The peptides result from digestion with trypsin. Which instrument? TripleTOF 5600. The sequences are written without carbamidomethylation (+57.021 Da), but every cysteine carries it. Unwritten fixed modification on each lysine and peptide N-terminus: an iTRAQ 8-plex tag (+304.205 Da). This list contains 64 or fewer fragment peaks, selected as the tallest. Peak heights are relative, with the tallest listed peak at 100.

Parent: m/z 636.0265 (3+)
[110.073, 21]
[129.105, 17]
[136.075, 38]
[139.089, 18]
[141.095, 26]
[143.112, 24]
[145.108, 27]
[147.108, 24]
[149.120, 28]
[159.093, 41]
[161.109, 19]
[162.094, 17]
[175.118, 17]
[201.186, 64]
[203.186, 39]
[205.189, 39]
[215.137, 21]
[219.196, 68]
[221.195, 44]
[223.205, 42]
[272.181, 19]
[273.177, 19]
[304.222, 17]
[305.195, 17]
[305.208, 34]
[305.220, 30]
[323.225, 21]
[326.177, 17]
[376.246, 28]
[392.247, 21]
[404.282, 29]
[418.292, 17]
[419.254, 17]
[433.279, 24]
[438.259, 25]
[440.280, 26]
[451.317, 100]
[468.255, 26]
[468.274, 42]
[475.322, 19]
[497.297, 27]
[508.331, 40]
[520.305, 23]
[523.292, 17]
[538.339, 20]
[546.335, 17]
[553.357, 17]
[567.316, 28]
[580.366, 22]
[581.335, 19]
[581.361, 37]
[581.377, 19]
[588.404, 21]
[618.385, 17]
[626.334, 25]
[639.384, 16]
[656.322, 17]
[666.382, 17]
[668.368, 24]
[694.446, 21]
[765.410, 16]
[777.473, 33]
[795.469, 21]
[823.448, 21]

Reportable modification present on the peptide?
No modification to report.

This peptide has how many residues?
Its length is 11 residues.

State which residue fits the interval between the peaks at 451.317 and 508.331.
The residue mass of glycine (G) is 57.021, which matches the gap of 57.014.

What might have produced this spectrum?
1. YILTLENSCGK | very high

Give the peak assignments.
451.317,y1
468.274,b1
508.331,y2
136.075,Y immonium
581.361,b2
777.473,b4-18
440.280,a1
668.368,y3
694.446,b3
553.357,a2
326.177,y3-17^2

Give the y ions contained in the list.
y1, y2 and y3.

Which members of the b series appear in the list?
b1, b2 and b3.